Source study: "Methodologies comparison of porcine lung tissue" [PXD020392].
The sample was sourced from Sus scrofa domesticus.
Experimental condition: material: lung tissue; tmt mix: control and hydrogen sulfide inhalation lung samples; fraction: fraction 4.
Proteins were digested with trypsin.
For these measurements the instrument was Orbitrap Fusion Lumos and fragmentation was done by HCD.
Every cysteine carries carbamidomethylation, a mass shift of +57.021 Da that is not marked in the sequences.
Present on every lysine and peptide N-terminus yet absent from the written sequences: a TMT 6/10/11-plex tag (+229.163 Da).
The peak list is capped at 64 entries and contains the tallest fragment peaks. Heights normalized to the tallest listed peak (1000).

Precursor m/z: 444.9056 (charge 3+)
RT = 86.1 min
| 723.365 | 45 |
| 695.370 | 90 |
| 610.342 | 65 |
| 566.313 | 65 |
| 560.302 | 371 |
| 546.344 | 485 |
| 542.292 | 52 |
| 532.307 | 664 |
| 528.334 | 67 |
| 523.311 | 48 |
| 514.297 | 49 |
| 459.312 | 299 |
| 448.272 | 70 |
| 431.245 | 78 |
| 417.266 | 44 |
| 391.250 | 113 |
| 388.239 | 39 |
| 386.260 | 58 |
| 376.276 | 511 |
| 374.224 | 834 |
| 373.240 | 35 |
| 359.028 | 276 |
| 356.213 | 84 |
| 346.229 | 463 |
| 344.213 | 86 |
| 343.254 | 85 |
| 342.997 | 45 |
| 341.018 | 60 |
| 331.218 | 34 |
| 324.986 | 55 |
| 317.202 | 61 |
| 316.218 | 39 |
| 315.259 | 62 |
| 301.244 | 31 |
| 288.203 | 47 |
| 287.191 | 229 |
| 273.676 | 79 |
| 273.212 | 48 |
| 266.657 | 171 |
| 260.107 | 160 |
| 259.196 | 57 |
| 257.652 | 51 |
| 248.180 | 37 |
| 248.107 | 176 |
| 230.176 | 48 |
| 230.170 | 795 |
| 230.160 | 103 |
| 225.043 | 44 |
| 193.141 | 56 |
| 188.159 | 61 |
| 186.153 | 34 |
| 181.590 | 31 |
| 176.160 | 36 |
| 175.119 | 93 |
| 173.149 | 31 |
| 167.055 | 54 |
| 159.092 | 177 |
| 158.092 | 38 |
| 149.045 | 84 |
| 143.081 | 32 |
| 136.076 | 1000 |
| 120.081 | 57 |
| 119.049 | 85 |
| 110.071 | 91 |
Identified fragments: 376.276 (y1), 523.311 (y2), 610.342 (y3), 287.191 (b1), 374.224 (b2), 560.302 (b3), 723.365 (b4), 459.312 (y2-CH4SO), 546.344 (y3-CH4SO), 356.213 (b2-H2O), 542.292 (b3-H2O), 259.196 (a1), 346.229 (a2), 532.307 (a3), 695.370 (a4), 136.076 (immonium Y), 159.092 (immonium W), 230.170 (intact tag)
Likeliest peptide: GSWYSM(ox)K
Confidence: very high
Alternative assignments: none found
Formula: C55[13C]8H95N11[15N]2O16S; Mass error: +0.0 ppm; Cleavages seen: 6 of 6; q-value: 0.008; Measured neutral mass: 1331.695 Da; Order not fixed by the main ion series: none